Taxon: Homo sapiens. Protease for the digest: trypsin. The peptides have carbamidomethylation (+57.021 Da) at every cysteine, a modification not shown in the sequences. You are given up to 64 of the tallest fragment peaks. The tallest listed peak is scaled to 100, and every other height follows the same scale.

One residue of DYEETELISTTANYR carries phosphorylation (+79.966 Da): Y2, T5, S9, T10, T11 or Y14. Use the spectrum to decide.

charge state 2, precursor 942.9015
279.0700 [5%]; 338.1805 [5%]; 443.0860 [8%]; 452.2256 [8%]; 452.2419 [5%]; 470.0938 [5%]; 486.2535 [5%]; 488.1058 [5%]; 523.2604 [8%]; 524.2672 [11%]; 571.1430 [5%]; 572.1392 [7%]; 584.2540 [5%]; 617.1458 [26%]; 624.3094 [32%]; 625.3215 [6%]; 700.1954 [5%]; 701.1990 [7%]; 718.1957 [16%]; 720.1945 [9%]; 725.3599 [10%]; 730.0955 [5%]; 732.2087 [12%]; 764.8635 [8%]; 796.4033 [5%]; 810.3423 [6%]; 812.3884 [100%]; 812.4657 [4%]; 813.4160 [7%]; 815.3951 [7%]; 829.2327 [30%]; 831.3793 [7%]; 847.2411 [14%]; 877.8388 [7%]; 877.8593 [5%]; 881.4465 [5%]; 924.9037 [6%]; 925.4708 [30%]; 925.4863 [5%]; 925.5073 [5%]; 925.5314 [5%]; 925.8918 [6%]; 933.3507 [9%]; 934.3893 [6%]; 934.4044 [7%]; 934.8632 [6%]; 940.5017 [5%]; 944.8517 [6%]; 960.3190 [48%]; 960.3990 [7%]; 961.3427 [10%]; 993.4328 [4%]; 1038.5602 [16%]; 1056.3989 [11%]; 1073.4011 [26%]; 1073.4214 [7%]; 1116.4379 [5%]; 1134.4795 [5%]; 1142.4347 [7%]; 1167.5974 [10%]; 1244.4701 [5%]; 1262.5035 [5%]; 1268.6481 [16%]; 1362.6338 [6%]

Y2 is the site: DY(+79.97)EETELISTTANYR. The modification must be on Y2, not on T5, to fit b3 at 488.1058, b4 at 617.1458 and y11 at 1268.6481. The site that agrees with y7 at 812.3884, y8 at 925.4708 and b7 at 960.3190 is Y2 and not S9. When tested against y7 at 812.3884, y8 at 925.4708 and b7 at 960.3190, the placement at Y2 holds and the placement at T10 does not.

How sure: 0.98
Peaks accounted for: 338.1805 = y2 | 452.2256 = y3 | 523.2604 = y4 | 624.3094 = y5 | 725.3599 = y6 | 812.3884 = y7 | 925.4708 = y8 | 1038.5602 = y9 | 1167.5974 = y10 | 1268.6481 = y11 | 488.1058 = b3 | 617.1458 = b4 | 718.1957 = b5 | 847.2411 = b6 | 960.3190 = b7 | 1073.4011 = b8 | 470.0938 = b3-H2O | 700.1954 = b5-H2O | 829.2327 = b6-H2O | 1142.4347 = b9-H2O | 934.3893 = precursor-NH3++